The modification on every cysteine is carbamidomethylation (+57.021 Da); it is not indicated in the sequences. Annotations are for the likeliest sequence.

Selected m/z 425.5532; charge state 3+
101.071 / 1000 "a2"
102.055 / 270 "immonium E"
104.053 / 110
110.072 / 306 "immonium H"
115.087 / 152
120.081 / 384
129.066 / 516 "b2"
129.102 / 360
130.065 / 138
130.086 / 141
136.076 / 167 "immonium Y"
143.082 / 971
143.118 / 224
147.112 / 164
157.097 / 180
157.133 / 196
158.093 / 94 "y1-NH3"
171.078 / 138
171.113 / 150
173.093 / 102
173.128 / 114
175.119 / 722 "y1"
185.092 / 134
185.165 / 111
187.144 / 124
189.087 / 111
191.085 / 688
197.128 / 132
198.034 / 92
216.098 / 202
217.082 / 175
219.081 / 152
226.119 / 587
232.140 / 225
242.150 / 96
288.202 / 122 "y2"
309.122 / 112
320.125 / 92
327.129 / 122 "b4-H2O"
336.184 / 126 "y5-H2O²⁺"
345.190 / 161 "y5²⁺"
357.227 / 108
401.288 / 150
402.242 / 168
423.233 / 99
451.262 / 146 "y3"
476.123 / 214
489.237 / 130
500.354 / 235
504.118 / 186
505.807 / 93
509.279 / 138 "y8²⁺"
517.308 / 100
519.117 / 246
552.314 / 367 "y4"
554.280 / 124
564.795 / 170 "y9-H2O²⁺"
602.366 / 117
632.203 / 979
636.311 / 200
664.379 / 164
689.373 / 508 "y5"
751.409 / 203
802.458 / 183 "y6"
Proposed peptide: GAESQIHTYLR [99%]
Precursor mass error: -2.9 ppm
Explained intensity: 34%
Cleavages seen: 8 of 10
Species: Frankia alni

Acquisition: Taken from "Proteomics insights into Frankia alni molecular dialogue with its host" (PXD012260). Sample origin: Frankia alni ACN14a. Proteins briefly run into SDS-PAGE, excised as a single band, trypsin-digested; peptides analysed by nanoLC-MS/MS on a Q Exactive HF. Conditions of this sample: strain: ACN14a. The peptides result from digestion with trypsin.